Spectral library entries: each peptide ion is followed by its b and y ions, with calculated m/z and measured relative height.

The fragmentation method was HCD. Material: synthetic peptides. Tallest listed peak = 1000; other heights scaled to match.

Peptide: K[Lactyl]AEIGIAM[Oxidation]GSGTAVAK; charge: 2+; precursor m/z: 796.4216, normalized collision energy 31
147.1128 143 "y1"
218.1499 161 "y2"
272.1605 627 "b2"
317.2183 38 "y3"
388.2554 96 "y4"
401.2031 1000 "b3"
454.7289 29 "y10²⁺"
489.3031 42 "y5"
514.2871 123 "b4"
539.7817 7 "y12²⁺"
546.3246 59 "y6"
571.3086 109 "b5"
602.7975 5 "b12²⁺"
633.3566 79 "y7"
684.3926 49 "b6"
690.3781 168 "y8"
837.4135 123 "y9"
908.4506 242 "y10"
1021.5347 58 "y11"
1078.5562 457 "y12"
1191.6401 59 "y13"
1275.6249 3 "b13"
1320.6827 132 "y14"
1374.6934 16 "b14"
1391.7198 48 "y15"
1445.7305 6 "b15"

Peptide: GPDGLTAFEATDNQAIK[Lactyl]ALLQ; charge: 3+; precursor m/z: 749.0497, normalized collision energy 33
147.0764 1000 "y1"
155.0815 46 "b2"
260.1605 441 "y2"
270.1085 140 "b3"
327.1299 40 "b4"
373.2445 20 "y3"
440.2140 191 "b5"
541.2617 96 "b6"
612.2988 145 "b7"
644.3978 37 "y5"
759.3672 81 "b8"
888.4098 135 "b9"
959.4469 99 "b10"
1060.4945 46 "b11"
1175.5215 63 "b12"
1289.5645 22 "b13"
1488.6602 54 "b15"
1601.7441 105 "b16"

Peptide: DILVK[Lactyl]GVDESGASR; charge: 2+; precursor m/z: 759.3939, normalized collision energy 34
175.1190 91 "y1"
229.1183 491 "b2"
342.2024 494 "b3"
390.2096 33 "y4"
441.2708 94 "b4"
477.2416 104 "y5"
539.2622 106 "y10²⁺"
606.2842 199 "y6"
641.3868 12 "b5"
698.4083 21 "b6"
721.3111 220 "y7"
820.3795 107 "y8"
877.4010 1000 "y9"
1077.5171 804 "y10"
1176.5854 293 "y11"
1289.6696 75 "y12"

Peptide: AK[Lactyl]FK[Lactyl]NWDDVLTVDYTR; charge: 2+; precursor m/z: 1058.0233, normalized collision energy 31
175.1190 271 "y1"
272.1605 762 "b2"
276.1666 75 "y2"
419.2289 313 "b3"
439.2299 406 "y3"
554.2569 462 "y4"
619.3450 254 "b4"
733.3879 338 "b5"
754.3730 1000 "y6"
867.4570 163 "y7"
966.5255 280 "y8"
1081.5524 211 "y9"
1196.5793 629 "y10"
1382.6587 314 "y11"
1496.7015 727 "y12"
1696.8177 235 "y13"
1843.8861 29 "y14"

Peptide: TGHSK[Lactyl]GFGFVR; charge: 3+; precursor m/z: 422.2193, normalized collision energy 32
137.5973 8 "y2²⁺"
159.0764 15 "b2"
175.1190 228 "y1"
192.0873 3 "b4²⁺"
211.1315 69 "y3²⁺"
239.6423 25 "y4²⁺"
274.1874 228 "y2"
292.1454 25 "b5²⁺"
296.1353 67 "b3"
313.1765 29 "y5²⁺"
320.6561 84 "b6²⁺"
383.1674 54 "b4"
394.1903 33 "b7²⁺"
421.2558 198 "y3"
478.2773 1000 "y4"
553.7907 4 "y9²⁺"
582.3015 25 "y10²⁺"
583.2834 42 "b5"
625.3456 109 "y5"
640.3049 265 "b6"
682.3671 147 "y6"
787.3734 13 "b7"
844.3948 16 "b8"
882.4832 11 "y7"
969.5153 27 "y8"

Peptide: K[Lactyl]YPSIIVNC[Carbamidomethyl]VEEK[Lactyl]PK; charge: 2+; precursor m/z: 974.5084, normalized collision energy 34
147.1128 320 "y1"
244.1656 1000 "y2"
364.1867 873 "b2"
444.2816 747 "y3"
461.2395 260 "b3"
573.3243 430 "y4"
702.3668 521 "y5"
801.4352 227 "y6"

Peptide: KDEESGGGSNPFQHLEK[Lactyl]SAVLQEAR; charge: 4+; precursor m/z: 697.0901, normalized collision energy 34
175.1190 220 "y1"
244.1292 45 "b2"
246.1561 176 "y2"
375.1987 262 "y3"
503.2572 653 "y4"
529.7229 41 "b11²⁺"
616.3413 1000 "y5"
646.2679 52 "b6"
703.2893 54 "b7"
715.4097 578 "y6"
735.8159 42 "b14²⁺"
760.3108 114 "b8"
786.4468 126 "y7"
792.3578 99 "b15²⁺"
847.3428 115 "b9"
856.8792 229 "b16²⁺"
873.4789 159 "y8"
912.9838 269 "y15²⁺"
956.9372 52 "b17²⁺"
961.3857 217 "b10"
1000.4532 114 "b18²⁺"
1035.9718 138 "b19²⁺"
1073.5950 52 "y9"
1085.5060 95 "b20²⁺"
1202.6376 79 "y10"
1315.7216 72 "y11"

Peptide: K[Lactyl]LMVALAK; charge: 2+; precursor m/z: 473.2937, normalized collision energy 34
147.1128 276 "y1"
218.1499 396 "y2"
251.1734 4 "y5²⁺"
314.2074 297 "b2"
331.2340 267 "y3"
402.2711 352 "y4"
445.2479 232 "b3"
501.3395 257 "y5"
544.3163 40 "b4"
615.3535 63 "b5"
632.3800 1000 "y6"
728.4375 19 "b6"
745.4641 397 "y7"